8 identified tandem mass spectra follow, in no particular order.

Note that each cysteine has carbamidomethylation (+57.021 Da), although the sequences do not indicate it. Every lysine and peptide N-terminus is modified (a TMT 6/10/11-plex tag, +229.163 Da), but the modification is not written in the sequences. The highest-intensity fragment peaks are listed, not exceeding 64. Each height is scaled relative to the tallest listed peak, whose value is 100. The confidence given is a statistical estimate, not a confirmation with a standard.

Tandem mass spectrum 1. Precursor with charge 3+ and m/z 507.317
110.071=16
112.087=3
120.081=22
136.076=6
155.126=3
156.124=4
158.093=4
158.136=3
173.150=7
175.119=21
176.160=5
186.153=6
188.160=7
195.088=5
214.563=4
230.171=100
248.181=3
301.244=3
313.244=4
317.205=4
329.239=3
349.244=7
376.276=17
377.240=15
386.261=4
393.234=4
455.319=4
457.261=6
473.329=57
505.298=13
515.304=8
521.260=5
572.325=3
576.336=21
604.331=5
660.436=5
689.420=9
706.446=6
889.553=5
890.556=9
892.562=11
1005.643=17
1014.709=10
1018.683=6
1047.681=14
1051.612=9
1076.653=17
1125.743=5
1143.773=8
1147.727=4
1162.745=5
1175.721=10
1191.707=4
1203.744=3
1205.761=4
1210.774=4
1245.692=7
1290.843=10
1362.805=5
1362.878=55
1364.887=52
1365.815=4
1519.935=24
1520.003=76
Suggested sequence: VADGFKVVAR (0.90)
Elemental formula: C64[13C]8H120N16[15N]2O17; Measured neutral mass: 1518.929 Da
Matched peaks:
110.071=16 = unknown
112.087=3 = imm. R-NH3
120.081=22 = imm. F
136.076=6 = unknown
155.126=3 = unknown
156.124=4 = unknown
158.093=4 = y1-NH3
158.136=3 = unknown
173.150=7 = unknown
175.119=21 = y1
176.160=5 = unknown
186.153=6 = unknown
188.160=7 = unknown
195.088=5 = unknown
214.563=4 = unknown
230.171=100 = tag ion
248.181=3 = unknown
301.244=3 = a1
313.244=4 = unknown
317.205=4 = unknown
329.239=3 = b1
349.244=7 = unknown
376.276=17 = unknown
377.240=15 = unknown
386.261=4 = unknown
393.234=4 = unknown
455.319=4 = unknown
457.261=6 = unknown
473.329=57 = unknown
505.298=13 = unknown
515.304=8 = b3
521.260=5 = unknown
572.325=3 = b4
576.336=21 = unknown
604.331=5 = unknown
660.436=5 = unknown
689.420=9 = unknown
706.446=6 = unknown
889.553=5 = unknown
890.556=9 = unknown
892.562=11 = unknown
1005.643=17 = y7
1014.709=10 = unknown
1018.683=6 = unknown
1047.681=14 = unknown
1051.612=9 = unknown
1076.653=17 = b6
1125.743=5 = unknown
1143.773=8 = unknown
1147.727=4 = a7
1162.745=5 = unknown
1175.721=10 = b7
1191.707=4 = y9
1203.744=3 = unknown
1205.761=4 = unknown
1210.774=4 = unknown
1245.692=7 = unknown
1290.843=10 = unknown
1362.805=5 = unknown
1362.878=55 = unknown
1364.887=52 = unknown
1365.815=4 = unknown
1519.935=24 = p
1520.003=76 = unknown

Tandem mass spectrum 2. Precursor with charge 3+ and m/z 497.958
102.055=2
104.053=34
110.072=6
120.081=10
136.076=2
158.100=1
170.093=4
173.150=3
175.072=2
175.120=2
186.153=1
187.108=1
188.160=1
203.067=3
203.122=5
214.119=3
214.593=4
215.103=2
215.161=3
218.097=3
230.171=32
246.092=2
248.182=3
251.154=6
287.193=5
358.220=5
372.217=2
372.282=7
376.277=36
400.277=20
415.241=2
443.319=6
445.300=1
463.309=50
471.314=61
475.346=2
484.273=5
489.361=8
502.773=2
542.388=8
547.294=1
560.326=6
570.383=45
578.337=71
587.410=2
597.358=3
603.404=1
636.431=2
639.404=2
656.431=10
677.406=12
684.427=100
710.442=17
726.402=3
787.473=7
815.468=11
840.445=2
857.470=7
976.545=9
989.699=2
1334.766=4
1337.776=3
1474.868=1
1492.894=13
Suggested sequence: GLAVNMVDSK (0.99)
Elemental formula: C59[13C]8H116N14[15N]2O19S; Measured neutral mass: 1490.852 Da
Matched peaks:
102.055=2 = unknown
104.053=34 = imm. M
110.072=6 = unknown
120.081=10 = unknown
136.076=2 = unknown
158.100=1 = unknown
170.093=4 = unknown
173.150=3 = unknown
175.072=2 = internal-DS-CO
175.120=2 = unknown
186.153=1 = unknown
187.108=1 = internal-VD-CO
188.160=1 = unknown
203.067=3 = internal-DS
203.122=5 = unknown
214.119=3 = internal-VN
214.593=4 = unknown
215.103=2 = internal-VD
215.161=3 = unknown
218.097=3 = internal-NM-CO
230.171=32 = tag ion
246.092=2 = internal-NM
248.182=3 = unknown
251.154=6 = unknown
287.193=5 = b1
358.220=5 = unknown
372.217=2 = unknown
372.282=7 = a2
376.277=36 = y1
400.277=20 = b2
415.241=2 = unknown
443.319=6 = a3
445.300=1 = y2-H2O
463.309=50 = y2
471.314=61 = b3
475.346=2 = unknown
484.273=5 = unknown
489.361=8 = unknown
502.773=2 = y7-NH3++
542.388=8 = a4
547.294=1 = unknown
560.326=6 = y3-H2O
570.383=45 = b4
578.337=71 = y3
587.410=2 = unknown
597.358=3 = unknown
603.404=1 = unknown
636.431=2 = unknown
639.404=2 = unknown
656.431=10 = a5
677.406=12 = y4
684.427=100 = b5
710.442=17 = unknown
726.402=3 = unknown
787.473=7 = a6
815.468=11 = b6
840.445=2 = unknown
857.470=7 = unknown
976.545=9 = unknown
989.699=2 = unknown
1334.766=4 = unknown
1337.776=3 = unknown
1474.868=1 = unknown
1492.894=13 = unknown

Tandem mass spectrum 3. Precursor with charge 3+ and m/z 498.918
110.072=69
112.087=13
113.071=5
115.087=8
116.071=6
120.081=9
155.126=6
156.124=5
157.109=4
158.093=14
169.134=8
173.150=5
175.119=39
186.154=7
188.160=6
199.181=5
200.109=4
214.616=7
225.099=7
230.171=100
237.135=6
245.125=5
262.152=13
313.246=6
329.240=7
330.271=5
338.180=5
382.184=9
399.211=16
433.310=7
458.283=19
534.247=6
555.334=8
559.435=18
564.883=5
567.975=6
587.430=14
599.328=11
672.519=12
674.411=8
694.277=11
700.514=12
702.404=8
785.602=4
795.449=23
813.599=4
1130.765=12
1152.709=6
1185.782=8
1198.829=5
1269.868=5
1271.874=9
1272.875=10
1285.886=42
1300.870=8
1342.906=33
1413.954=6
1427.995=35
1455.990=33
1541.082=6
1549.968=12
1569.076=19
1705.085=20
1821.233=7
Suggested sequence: VEPFVCAQCR (0.90)
Elemental formula: C61[13C]4H104N17[15N]O18S2; Measured neutral mass: 1493.732 Da
Matched peaks:
110.072=69 = unknown
112.087=13 = imm. R-NH3
113.071=5 = unknown
115.087=8 = unknown
116.071=6 = unknown
120.081=9 = imm. F
155.126=6 = unknown
156.124=5 = unknown
157.109=4 = y1-H2O
158.093=14 = y1-NH3
169.134=8 = unknown
173.150=5 = unknown
175.119=39 = y1
186.154=7 = unknown
188.160=6 = unknown
199.181=5 = unknown
200.109=4 = unknown
214.616=7 = unknown
225.099=7 = unknown
230.171=100 = tag ion
237.135=6 = unknown
245.125=5 = unknown
262.152=13 = unknown
313.246=6 = unknown
329.240=7 = b1
330.271=5 = unknown
338.180=5 = unknown
382.184=9 = unknown
399.211=16 = unknown
433.310=7 = unknown
458.283=19 = b2
534.247=6 = y4
555.334=8 = b3
559.435=18 = unknown
564.883=5 = unknown
567.975=6 = unknown
587.430=14 = unknown
599.328=11 = unknown
672.519=12 = unknown
674.411=8 = a4
694.277=11 = y5
700.514=12 = unknown
702.404=8 = b4
785.602=4 = unknown
795.449=23 = unknown
813.599=4 = unknown
1130.765=12 = unknown
1152.709=6 = unknown
1185.782=8 = unknown
1198.829=5 = unknown
1269.868=5 = unknown
1271.874=9 = unknown
1272.875=10 = unknown
1285.886=42 = unknown
1300.870=8 = unknown
1342.906=33 = unknown
1413.954=6 = unknown
1427.995=35 = unknown
1455.990=33 = unknown
1541.082=6 = unknown
1549.968=12 = unknown
1569.076=19 = unknown
1705.085=20 = unknown
1821.233=7 = unknown

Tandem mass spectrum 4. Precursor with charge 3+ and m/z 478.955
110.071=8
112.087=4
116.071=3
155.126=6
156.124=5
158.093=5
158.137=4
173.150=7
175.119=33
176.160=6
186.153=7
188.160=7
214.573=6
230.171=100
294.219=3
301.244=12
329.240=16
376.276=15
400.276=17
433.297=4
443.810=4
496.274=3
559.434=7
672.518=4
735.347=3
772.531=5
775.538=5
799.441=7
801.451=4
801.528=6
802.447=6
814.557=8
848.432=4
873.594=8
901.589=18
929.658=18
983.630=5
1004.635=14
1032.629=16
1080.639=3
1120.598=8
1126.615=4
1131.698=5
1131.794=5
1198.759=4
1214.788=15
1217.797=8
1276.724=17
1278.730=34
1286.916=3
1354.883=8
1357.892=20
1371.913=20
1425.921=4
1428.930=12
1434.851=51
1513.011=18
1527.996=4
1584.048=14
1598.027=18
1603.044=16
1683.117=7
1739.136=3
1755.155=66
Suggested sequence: KLNSMVER (0.90)
Elemental formula: C56[13C]8H113N15[15N]2O17S; Measured neutral mass: 1433.843 Da
Matched peaks:
110.071=8 = unknown
112.087=4 = imm. R-NH3
116.071=3 = unknown
155.126=6 = unknown
156.124=5 = unknown
158.093=5 = y1-NH3
158.137=4 = unknown
173.150=7 = unknown
175.119=33 = y1
176.160=6 = unknown
186.153=7 = unknown
188.160=7 = unknown
214.573=6 = unknown
230.171=100 = tag ion
294.219=3 = b1++
301.244=12 = unknown
329.240=16 = unknown
376.276=15 = unknown
400.276=17 = unknown
433.297=4 = unknown
443.810=4 = unknown
496.274=3 = unknown
559.434=7 = a1
672.518=4 = a2
735.347=3 = y6
772.531=5 = unknown
775.538=5 = unknown
799.441=7 = unknown
801.451=4 = unknown
801.528=6 = unknown
802.447=6 = unknown
814.557=8 = b3
848.432=4 = y7
873.594=8 = a4
901.589=18 = b4
929.658=18 = unknown
983.630=5 = unknown
1004.635=14 = a5
1032.629=16 = b5
1080.639=3 = unknown
1120.598=8 = unknown
1126.615=4 = unknown
1131.698=5 = b6
1131.794=5 = unknown
1198.759=4 = unknown
1214.788=15 = unknown
1217.797=8 = unknown
1276.724=17 = unknown
1278.730=34 = unknown
1286.916=3 = unknown
1354.883=8 = unknown
1357.892=20 = unknown
1371.913=20 = unknown
1425.921=4 = unknown
1428.930=12 = unknown
1434.851=51 = p
1513.011=18 = unknown
1527.996=4 = unknown
1584.048=14 = unknown
1598.027=18 = unknown
1603.044=16 = unknown
1683.117=7 = unknown
1739.136=3 = unknown
1755.155=66 = unknown

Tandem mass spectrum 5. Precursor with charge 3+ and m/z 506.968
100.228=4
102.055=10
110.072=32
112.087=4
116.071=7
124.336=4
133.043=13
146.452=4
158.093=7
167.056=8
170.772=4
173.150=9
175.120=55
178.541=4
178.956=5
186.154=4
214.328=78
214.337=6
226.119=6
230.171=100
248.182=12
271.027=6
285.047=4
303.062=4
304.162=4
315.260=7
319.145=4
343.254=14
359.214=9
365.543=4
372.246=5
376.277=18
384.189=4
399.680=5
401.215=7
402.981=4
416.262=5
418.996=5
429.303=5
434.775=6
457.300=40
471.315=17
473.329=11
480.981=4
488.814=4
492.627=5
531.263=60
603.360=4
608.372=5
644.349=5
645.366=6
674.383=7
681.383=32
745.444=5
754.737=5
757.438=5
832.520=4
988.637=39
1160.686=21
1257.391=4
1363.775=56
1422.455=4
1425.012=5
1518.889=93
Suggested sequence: EGDLLTKER (0.98)
Elemental formula: C60[13C]8H117N15[15N]2O21; Measured neutral mass: 1517.882 Da
Matched peaks:
100.228=4 = unknown
102.055=10 = imm. E
110.072=32 = unknown
112.087=4 = imm. R-NH3
116.071=7 = unknown
124.336=4 = unknown
133.043=13 = unknown
146.452=4 = unknown
158.093=7 = y1-NH3
167.056=8 = unknown
170.772=4 = unknown
173.150=9 = unknown
175.120=55 = y1
178.541=4 = unknown
178.956=5 = unknown
186.154=4 = unknown
214.328=78 = unknown
214.337=6 = unknown
226.119=6 = unknown
230.171=100 = tag ion
248.182=12 = unknown
271.027=6 = unknown
285.047=4 = unknown
303.062=4 = unknown
304.162=4 = y2
315.260=7 = unknown
319.145=4 = unknown
343.254=14 = unknown
359.214=9 = b1
365.543=4 = unknown
372.246=5 = unknown
376.277=18 = unknown
384.189=4 = unknown
399.680=5 = unknown
401.215=7 = unknown
402.981=4 = unknown
416.262=5 = unknown
418.996=5 = unknown
429.303=5 = unknown
434.775=6 = unknown
457.300=40 = unknown
471.315=17 = unknown
473.329=11 = unknown
480.981=4 = unknown
488.814=4 = unknown
492.627=5 = unknown
531.263=60 = b3
603.360=4 = unknown
608.372=5 = b7++
644.349=5 = b4
645.366=6 = unknown
674.383=7 = unknown
681.383=32 = unknown
745.444=5 = y4-NH3
754.737=5 = unknown
757.438=5 = b5
832.520=4 = unknown
988.637=39 = y6
1160.686=21 = y8
1257.391=4 = unknown
1363.775=56 = unknown
1422.455=4 = unknown
1425.012=5 = unknown
1518.889=93 = p

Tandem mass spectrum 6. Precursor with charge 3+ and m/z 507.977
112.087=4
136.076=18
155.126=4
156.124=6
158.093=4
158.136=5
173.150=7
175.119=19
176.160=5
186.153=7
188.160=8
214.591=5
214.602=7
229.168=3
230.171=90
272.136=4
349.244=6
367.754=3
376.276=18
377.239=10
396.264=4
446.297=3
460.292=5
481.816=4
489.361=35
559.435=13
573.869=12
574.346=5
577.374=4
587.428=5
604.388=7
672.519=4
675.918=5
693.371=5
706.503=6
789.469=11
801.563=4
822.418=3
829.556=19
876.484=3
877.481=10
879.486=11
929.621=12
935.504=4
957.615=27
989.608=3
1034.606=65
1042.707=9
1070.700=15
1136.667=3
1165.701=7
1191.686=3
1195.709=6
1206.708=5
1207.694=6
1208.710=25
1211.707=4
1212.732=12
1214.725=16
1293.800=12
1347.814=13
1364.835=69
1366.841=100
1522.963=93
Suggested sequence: KLEQLYNR (0.99)
Elemental formula: C63[13C]8H118N16[15N]2O18; Measured neutral mass: 1520.909 Da
Matched peaks:
112.087=4 = imm. R-NH3
136.076=18 = imm. Y
155.126=4 = unknown
156.124=6 = unknown
158.093=4 = y1-NH3
158.136=5 = unknown
173.150=7 = unknown
175.119=19 = y1
176.160=5 = unknown
186.153=7 = unknown
188.160=8 = unknown
214.591=5 = unknown
214.602=7 = unknown
229.168=3 = unknown
230.171=90 = tag ion
272.136=4 = y2-NH3
349.244=6 = unknown
367.754=3 = unknown
376.276=18 = unknown
377.239=10 = unknown
396.264=4 = unknown
446.297=3 = unknown
460.292=5 = unknown
481.816=4 = unknown
489.361=35 = unknown
559.435=13 = a1
573.869=12 = unknown
574.346=5 = unknown
577.374=4 = unknown
587.428=5 = b1
604.388=7 = unknown
672.519=4 = a2
675.918=5 = unknown
693.371=5 = y5
706.503=6 = unknown
789.469=11 = unknown
801.563=4 = a3
822.418=3 = y6
829.556=19 = b3
876.484=3 = unknown
877.481=10 = unknown
879.486=11 = unknown
929.621=12 = a4
935.504=4 = y7
957.615=27 = b4
989.608=3 = unknown
1034.606=65 = unknown
1042.707=9 = a5
1070.700=15 = b5
1136.667=3 = unknown
1165.701=7 = unknown
1191.686=3 = unknown
1195.709=6 = unknown
1206.708=5 = unknown
1207.694=6 = unknown
1208.710=25 = unknown
1211.707=4 = unknown
1212.732=12 = unknown
1214.725=16 = unknown
1293.800=12 = unknown
1347.814=13 = b7
1364.835=69 = unknown
1366.841=100 = unknown
1522.963=93 = unknown

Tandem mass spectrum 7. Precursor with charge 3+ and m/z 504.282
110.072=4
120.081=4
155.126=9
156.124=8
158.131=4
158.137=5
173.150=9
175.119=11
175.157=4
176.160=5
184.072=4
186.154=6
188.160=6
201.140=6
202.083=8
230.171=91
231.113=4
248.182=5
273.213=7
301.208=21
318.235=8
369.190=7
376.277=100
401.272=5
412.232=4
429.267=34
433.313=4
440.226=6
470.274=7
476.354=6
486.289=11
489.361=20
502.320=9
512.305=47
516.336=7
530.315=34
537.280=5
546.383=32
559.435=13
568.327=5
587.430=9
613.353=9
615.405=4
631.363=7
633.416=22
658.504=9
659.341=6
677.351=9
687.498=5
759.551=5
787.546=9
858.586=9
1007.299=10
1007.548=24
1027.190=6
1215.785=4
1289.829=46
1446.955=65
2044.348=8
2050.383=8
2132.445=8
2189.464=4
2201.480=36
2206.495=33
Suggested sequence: AQTM(ox)SNSGIK (0.99)
Elemental formula: C57[13C]8H113N15[15N]2O21S; Measured neutral mass: 1509.824 Da
Matched peaks:
110.072=4 = unknown
120.081=4 = unknown
155.126=9 = unknown
156.124=8 = unknown
158.131=4 = unknown
158.137=5 = unknown
173.150=9 = unknown
175.119=11 = unknown
175.157=4 = unknown
176.160=5 = unknown
184.072=4 = unknown
186.154=6 = unknown
188.160=6 = unknown
201.140=6 = unknown
202.083=8 = unknown
230.171=91 = tag ion
231.113=4 = unknown
248.182=5 = unknown
273.213=7 = a1
301.208=21 = b1
318.235=8 = unknown
369.190=7 = unknown
376.277=100 = y1
401.272=5 = a2
412.232=4 = unknown
429.267=34 = b2
433.313=4 = unknown
440.226=6 = unknown
470.274=7 = unknown
476.354=6 = unknown
486.289=11 = unknown
489.361=20 = y2
502.320=9 = a3
512.305=47 = b3-H2O
516.336=7 = unknown
530.315=34 = b3
537.280=5 = unknown
546.383=32 = y3
559.435=13 = unknown
568.327=5 = unknown
587.430=9 = unknown
613.353=9 = b4-CH4SO
615.405=4 = y4-H2O
631.363=7 = unknown
633.416=22 = y4
658.504=9 = unknown
659.341=6 = b4-H2O
677.351=9 = b4
687.498=5 = unknown
759.551=5 = unknown
787.546=9 = unknown
858.586=9 = unknown
1007.299=10 = unknown
1007.548=24 = unknown
1027.190=6 = unknown
1215.785=4 = unknown
1289.829=46 = unknown
1446.955=65 = unknown
2044.348=8 = unknown
2050.383=8 = unknown
2132.445=8 = unknown
2189.464=4 = unknown
2201.480=36 = unknown
2206.495=33 = unknown

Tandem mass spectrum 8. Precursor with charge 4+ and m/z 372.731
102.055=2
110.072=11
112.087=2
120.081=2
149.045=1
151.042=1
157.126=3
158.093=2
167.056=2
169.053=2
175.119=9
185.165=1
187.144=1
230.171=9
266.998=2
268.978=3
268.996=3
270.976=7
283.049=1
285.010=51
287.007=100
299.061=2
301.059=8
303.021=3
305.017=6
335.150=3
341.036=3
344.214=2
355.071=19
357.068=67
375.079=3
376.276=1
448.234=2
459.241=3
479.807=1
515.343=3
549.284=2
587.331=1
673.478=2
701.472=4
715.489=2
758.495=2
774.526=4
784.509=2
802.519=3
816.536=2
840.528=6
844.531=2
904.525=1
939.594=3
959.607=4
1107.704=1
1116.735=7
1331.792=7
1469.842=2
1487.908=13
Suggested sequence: KQEEALRR (0.90)
Elemental formula: C58[13C]8H116N18[15N]2O18; Measured neutral mass: 1486.895 Da
Matched peaks:
102.055=2 = imm. E
110.072=11 = unknown
112.087=2 = imm. R-NH3
120.081=2 = unknown
149.045=1 = unknown
151.042=1 = unknown
157.126=3 = unknown
158.093=2 = y1-NH3
167.056=2 = unknown
169.053=2 = unknown
175.119=9 = y1
185.165=1 = unknown
187.144=1 = unknown
230.171=9 = tag ion
266.998=2 = unknown
268.978=3 = unknown
268.996=3 = unknown
270.976=7 = unknown
283.049=1 = unknown
285.010=51 = unknown
287.007=100 = unknown
299.061=2 = unknown
301.059=8 = unknown
303.021=3 = unknown
305.017=6 = unknown
335.150=3 = unknown
341.036=3 = unknown
344.214=2 = unknown
355.071=19 = unknown
357.068=67 = unknown
375.079=3 = unknown
376.276=1 = unknown
448.234=2 = unknown
459.241=3 = unknown
479.807=1 = unknown
515.343=3 = y4
549.284=2 = unknown
587.331=1 = unknown
673.478=2 = unknown
701.472=4 = unknown
715.489=2 = b2
758.495=2 = unknown
774.526=4 = unknown
784.509=2 = unknown
802.519=3 = unknown
816.536=2 = a3
840.528=6 = unknown
844.531=2 = b3
904.525=1 = unknown
939.594=3 = unknown
959.607=4 = unknown
1107.704=1 = unknown
1116.735=7 = unknown
1331.792=7 = unknown
1469.842=2 = unknown
1487.908=13 = p

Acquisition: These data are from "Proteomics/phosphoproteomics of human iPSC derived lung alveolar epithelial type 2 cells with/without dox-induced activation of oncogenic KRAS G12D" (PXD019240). Derived from Homo sapiens. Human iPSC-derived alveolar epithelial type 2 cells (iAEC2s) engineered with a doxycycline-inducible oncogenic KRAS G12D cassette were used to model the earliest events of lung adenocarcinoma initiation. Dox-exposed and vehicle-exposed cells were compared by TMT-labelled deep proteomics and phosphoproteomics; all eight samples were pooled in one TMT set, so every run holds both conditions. The proteins had been digested by trypsin. The mass spectrometer used for acquisition was Q Exactive HF-X. Peaks come from MaxQuant's processed lists, in which most multiply charged fragments are given as 1+.